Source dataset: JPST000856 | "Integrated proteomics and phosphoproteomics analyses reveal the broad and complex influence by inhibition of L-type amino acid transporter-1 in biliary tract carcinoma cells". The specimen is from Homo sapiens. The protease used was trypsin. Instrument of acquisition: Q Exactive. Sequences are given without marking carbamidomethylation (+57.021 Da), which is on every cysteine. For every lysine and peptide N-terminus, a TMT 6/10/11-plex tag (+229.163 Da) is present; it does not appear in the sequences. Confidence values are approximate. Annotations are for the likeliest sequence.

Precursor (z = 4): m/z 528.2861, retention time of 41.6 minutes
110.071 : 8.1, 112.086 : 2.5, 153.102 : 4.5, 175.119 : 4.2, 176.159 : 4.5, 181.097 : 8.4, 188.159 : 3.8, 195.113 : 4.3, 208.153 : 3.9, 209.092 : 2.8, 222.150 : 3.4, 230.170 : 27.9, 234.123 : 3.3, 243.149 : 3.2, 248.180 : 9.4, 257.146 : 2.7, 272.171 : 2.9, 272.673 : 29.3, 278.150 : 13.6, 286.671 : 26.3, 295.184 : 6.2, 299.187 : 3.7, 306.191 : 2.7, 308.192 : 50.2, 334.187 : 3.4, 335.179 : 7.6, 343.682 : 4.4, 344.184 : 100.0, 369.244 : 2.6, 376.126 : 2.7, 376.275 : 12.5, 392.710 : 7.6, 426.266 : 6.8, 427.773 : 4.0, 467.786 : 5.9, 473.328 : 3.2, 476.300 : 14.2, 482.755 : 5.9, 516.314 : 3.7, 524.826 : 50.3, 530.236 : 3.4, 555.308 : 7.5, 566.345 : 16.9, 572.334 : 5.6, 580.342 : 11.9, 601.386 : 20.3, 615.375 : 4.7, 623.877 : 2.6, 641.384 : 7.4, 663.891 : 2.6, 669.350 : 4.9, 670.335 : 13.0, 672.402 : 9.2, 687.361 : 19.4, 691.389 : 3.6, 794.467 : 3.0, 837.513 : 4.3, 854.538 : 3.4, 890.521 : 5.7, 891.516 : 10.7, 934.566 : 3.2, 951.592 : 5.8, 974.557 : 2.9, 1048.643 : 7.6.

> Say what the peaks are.
y1 +K (376.275), y3 +PQ (601.386), y5 +PR (854.538), y5^2 (427.773), y6 +P (951.592), y6^2 (476.300), y7 +P (1048.643), y7^2 (524.826), b2^2 +RG (222.150), b3 +E (572.334), b3^2 (286.671), b4 +D (687.361), b4^2 (344.184), b5^2 +P (392.710), y5-NH3 (837.513), y6-NH3 (934.566), y6-NH3^2 (467.786), y7-NH3^2 (516.314), y8-H3PO4^2 (566.345), b2-NH3 (426.266), b3-NH3 (555.308), b4-H2O (669.350), b4-NH3 (670.335), b4-H2O^2 (335.179), b7-H3PO4^2 (482.755), int PP (195.113), int PPT[+79.9663] (376.126), immonium R-NH3 (112.086), cleaved tag (230.170)

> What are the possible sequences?
RGEDPPT[+79.9663]PPPRPQK
Conf.: very high

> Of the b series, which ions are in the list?
b2, b3, b4 and b5.

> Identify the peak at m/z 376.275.
That's y1 at m/z 376.275, in other words the last residue (K), charge 1+.

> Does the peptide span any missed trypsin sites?
Yes, 1; the enzyme did not cut after R1.

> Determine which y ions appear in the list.
y1, y3, y5, y6 and y7.